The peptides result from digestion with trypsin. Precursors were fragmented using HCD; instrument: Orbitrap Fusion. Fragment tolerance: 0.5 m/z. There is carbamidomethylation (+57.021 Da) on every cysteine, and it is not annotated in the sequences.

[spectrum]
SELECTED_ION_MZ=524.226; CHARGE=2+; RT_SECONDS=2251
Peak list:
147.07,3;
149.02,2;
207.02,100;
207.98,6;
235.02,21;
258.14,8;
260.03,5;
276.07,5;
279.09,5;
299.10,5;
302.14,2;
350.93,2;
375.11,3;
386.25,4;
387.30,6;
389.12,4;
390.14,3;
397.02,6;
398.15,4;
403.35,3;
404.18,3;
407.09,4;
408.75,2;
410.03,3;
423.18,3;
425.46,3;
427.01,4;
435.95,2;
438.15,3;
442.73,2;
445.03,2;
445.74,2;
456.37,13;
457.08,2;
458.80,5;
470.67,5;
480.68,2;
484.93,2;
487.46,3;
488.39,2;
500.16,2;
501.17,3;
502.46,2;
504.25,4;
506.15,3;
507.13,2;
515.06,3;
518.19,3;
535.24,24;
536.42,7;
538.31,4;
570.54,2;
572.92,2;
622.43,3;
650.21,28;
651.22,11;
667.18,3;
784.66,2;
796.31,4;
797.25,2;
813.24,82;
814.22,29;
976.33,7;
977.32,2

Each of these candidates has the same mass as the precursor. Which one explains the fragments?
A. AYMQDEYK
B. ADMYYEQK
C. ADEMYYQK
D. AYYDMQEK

D. b and y ions with a match: 6 for A, 5 for B, 4 for C and 11 for D.

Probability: 0.99
Interpreted peaks: y1 147.07, a2 207.02, b2 235.02, y2-H2O 258.14, y2 276.07, y3 404.18, y4-NH3 518.19, y4 535.24, y4 iso1 536.42, y5 650.21, y5 iso1 651.22, y6-NH3 796.31, y6-NH3 iso1 797.25, y6 813.24, y6 iso1 814.22, y7 976.33, y7 iso1 977.32